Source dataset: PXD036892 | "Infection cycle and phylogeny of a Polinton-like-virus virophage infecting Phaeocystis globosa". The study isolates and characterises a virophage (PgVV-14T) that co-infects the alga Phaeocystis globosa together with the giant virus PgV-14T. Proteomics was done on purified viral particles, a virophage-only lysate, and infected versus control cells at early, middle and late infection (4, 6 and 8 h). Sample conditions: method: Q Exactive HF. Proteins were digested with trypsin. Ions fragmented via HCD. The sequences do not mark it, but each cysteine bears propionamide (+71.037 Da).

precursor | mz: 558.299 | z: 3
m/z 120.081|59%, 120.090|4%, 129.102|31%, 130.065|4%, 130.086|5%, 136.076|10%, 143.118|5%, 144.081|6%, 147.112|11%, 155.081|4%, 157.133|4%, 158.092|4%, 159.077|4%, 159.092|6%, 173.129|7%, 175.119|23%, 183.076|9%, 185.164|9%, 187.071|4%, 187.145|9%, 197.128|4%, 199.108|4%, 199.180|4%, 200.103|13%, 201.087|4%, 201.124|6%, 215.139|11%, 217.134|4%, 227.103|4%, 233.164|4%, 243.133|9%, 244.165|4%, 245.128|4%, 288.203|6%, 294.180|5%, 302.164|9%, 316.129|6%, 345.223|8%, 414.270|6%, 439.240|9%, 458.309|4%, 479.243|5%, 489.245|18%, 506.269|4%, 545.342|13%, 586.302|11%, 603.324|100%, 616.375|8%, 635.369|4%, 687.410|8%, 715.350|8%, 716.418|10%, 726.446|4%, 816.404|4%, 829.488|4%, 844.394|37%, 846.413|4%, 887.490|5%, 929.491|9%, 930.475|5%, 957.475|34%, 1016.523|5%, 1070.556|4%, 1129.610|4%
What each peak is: y1 +R (175.119) | y2 +I (288.203) | y3 +W[+31.9898] (506.269) | y4 +P (603.324) | y4++ (302.164) | y5 +I (716.418) | y6 +L (829.488) | b4 (439.240) | b5 +F (586.302) | b6 +E (715.350) | b7 +E (844.394) | b8 +L (957.475) | b8++ (479.243) | b9 +I (1070.556) | y1-NH3 (158.092) | y3-NH3 (489.245) | y3-NH3++ (245.128) | a7 (816.404) | int(PG) (155.081) | int(EL-CO) (215.139) | int(EL) (243.133) | int(PW[+31.9898]) (316.129) | imm F (120.081) | imm W (159.092)
ID: RPGQFEELIPW[+31.9898]IR (0.90)
Modifications: dioxidation on W11 | Chemical formula: C77H117N21O21 | Share of listed intensity explained: 60% | Cleavages seen: 9 of 12 | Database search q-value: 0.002 | Source protein: Pyruvate kinase (PANT1444_LOCUS11186, A0A7S0ENP3) | Position in protein: 122-134 | Measured neutral mass: 1671.875 Da